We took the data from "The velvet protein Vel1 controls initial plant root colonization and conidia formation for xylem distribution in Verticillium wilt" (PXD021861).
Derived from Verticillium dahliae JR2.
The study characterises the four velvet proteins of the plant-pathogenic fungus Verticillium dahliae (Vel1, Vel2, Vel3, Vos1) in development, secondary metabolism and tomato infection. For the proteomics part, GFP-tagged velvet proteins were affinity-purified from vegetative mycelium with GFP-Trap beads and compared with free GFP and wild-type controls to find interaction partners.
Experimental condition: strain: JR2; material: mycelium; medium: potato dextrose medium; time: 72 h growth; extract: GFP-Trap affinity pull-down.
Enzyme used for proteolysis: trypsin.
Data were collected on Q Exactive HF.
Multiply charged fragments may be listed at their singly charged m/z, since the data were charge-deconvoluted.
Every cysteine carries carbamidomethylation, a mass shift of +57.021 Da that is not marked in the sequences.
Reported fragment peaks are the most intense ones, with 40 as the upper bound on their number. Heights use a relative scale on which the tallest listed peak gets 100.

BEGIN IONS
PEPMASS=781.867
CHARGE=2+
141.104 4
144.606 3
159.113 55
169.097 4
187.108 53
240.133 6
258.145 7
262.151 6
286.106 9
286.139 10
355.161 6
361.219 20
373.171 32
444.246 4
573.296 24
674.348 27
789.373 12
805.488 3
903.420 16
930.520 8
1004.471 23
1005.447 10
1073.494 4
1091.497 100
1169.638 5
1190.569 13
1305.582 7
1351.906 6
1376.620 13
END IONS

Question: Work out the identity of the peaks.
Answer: 262.15 is y2 +SR, 361.22 is y3 +V, 573.30 is y5 +PD, 674.35 is y6 +T, 789.37 is y7 +D, 903.42 is y8 +N, 1004.47 is y9 +T, 1091.50 is y10 +S, 1190.57 is y11 +V, 1305.58 is y12 +D, 1376.62 is y13 +A, 187.11 is b2 +SV, 258.15 is b3 +A, 373.17 is b4 +D, 1073.49 is y10-H2O, 169.10 is b2-H2O, 240.13 is b3-H2O, 355.16 is b4-H2O, 159.11 is a2, 286.14 is VAD internal

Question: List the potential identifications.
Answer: SVADVSTNDTPDVSR
Estimated confidence: near certain

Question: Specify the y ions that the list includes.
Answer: y2, y3, y5, y6, y7, y8, y9, y10, y11, y12 and y13.

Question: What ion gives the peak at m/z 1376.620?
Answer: m/z 1376.620, ion y13, the last 13 residues (ADVSTNDTPDVSR), charge 1+.